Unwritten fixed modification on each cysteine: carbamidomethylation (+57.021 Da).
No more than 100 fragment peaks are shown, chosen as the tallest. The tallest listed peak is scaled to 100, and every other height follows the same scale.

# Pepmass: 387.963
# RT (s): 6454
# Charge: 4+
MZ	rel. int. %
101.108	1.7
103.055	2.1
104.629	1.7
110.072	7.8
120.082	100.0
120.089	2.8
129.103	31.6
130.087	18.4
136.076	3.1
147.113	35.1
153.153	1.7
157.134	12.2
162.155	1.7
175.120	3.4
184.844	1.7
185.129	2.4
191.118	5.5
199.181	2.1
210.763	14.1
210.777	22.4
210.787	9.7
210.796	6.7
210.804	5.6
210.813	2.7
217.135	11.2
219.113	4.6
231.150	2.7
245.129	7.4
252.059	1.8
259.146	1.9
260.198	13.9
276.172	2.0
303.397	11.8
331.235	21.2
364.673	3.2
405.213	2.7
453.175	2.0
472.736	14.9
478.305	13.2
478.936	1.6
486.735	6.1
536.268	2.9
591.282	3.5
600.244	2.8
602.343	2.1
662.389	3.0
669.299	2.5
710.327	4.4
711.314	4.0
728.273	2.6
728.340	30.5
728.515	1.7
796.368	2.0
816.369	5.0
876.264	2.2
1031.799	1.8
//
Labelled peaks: {"147.113": "y1 +K", "260.198": "y2 +I", "331.235": "y3 +A", "478.305": "y4 +F", "276.172": "b2 +KF", "405.213": "b3 +E", "591.282": "b5 +AD", "728.340": "b6 +H", "364.673": "b6++", "486.735": "b8++ +PF", "536.268": "b9++ +V", "129.103": "y1-H2O", "130.087": "y1-NH3", "259.146": "b2-NH3", "710.327": "b6-H2O", "711.314": "b6-NH3", "101.108": "a1", "157.134": "int(AI-CO)", "185.129": "int(AI)", "191.118": "int(FA-CO)", "217.135": "int(PF-CO)", "219.113": "int(FA)", "245.129": "int(PF)", "453.175": "int(EADH)", "110.072": "Imm-H", "120.082": "Imm-F"}
Potential peptides:
* KFEADHPFVFAIK 99%
Formula: C76H109N17O18
Calculated mass: 1547.8136 Da
Bonds covered: 9 of 12
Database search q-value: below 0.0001
Observed mass: 1547.823 Da
Residues the ladder does not order: K1-F2, A4-D5, P7-F8

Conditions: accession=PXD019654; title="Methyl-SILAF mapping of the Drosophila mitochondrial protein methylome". The sample was taken from Drosophila melanogaster. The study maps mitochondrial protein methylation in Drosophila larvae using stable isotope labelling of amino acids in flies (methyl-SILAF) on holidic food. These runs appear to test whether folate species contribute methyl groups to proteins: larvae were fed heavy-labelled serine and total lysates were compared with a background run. Proteins were proteolysed with trypsin. MS2 fragmentation method: HCD.